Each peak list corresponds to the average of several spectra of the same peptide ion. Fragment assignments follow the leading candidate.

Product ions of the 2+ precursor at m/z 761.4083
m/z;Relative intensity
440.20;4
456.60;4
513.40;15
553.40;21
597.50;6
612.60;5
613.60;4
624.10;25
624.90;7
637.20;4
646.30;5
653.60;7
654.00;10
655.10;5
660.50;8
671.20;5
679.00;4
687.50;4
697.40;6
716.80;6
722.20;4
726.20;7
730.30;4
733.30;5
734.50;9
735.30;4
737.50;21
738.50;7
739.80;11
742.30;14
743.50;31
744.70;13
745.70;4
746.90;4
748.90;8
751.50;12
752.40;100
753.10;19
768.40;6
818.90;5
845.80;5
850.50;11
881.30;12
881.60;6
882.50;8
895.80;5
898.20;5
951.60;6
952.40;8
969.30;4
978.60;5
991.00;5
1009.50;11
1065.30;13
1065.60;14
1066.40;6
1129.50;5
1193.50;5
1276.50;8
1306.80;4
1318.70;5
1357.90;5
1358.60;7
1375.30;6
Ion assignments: [(553.40, "y4"), (624.10, "y5 +A"), (737.50, "y6 +L"), (850.50, "y7 +L"), (978.60, "y8 +Q"), (1065.60, "y9 +S"), (1193.50, "y10 +Q"), (597.50, "y10++"), (1306.80, "y11 +L"), (654.00, "y11++"), (697.40, "y12++ +S"), (1129.50, "b10"), (1276.50, "b11 +F"), (440.20, "b4-NH3"), (768.40, "b7-NH3"), (881.60, "b8-NH3"), (951.60, "b9-H2O"), (952.40, "b9-NH3"), (1358.60, "b12-NH3"), (752.40, "p-H2O++"), (624.90, "y5 M+1"), (738.50, "y6 M+1"), (1066.40, "y9 M+1")]
Candidates, best first:
#1 QSLQSQLLAC(cam)FVK, almost certain
Molecular formula: C67H112N18O20S | Residues whose order the peaks leave open: V12-K13

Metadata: Organism(s): Schizosaccharomyces pombe. Fragmentation mode: CID. Fragments were measured at unit resolution, so match them within 0.5 m/z.